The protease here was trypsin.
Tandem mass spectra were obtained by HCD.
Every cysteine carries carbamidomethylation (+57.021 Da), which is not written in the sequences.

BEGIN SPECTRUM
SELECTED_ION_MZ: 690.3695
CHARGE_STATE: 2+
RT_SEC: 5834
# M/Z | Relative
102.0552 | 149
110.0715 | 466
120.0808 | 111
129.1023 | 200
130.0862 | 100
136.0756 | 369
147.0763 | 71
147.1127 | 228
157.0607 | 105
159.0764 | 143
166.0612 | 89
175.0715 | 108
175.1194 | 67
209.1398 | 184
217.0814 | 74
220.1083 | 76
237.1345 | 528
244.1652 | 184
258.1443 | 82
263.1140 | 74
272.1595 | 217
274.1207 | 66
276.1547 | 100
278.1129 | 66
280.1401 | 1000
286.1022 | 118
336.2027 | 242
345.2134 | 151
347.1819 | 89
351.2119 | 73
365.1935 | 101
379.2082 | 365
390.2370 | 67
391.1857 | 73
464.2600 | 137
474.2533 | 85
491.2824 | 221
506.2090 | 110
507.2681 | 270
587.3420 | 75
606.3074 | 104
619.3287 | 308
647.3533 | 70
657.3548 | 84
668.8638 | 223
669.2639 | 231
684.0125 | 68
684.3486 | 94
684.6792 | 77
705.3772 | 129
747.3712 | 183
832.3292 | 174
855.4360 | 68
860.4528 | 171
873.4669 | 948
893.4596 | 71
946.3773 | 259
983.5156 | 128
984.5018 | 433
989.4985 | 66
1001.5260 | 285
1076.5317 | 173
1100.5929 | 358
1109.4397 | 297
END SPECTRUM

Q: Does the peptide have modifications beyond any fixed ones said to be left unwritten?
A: Yes, carbamylation on the N-terminus.

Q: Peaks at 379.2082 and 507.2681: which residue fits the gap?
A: Delta = 128.0599; match: glutamine (Q) (residue mass 128.0586).

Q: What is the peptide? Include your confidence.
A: (+43.01)-VHVQPAVDTSGVK 99%

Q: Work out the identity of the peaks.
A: 147.1127 = y1 | 390.2370 = y4 | 491.2824 = y5 | 606.3074 = y6 | 705.3772 = y7 | 873.4669 = y9 | 1001.5260 = y10 | 1100.5929 = y11 | 619.3287 = y12++ | 280.1401 = b2 | 379.2082 = b3 | 507.2681 = b4 | 129.1023 = y1-H2O | 130.0862 = y1-NH3 | 474.2533 = y5-NH3 | 983.5156 = y10-H2O | 984.5018 = y10-NH3 | 351.2119 = a3 | 209.1398 = int(HV-CO) | 217.0814 = int(DT) | 237.1345 = int(HV) | 365.1935 = int(HVQ) | 110.0715 = imm H

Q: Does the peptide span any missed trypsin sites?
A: Zero.

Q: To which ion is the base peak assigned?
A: m/z 280.1401 is labelled b2, which refers to the first 2 residues (VH), charge 1+.

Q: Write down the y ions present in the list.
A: y1, y4, y5, y6, y7, y9, y10, y11 and y12.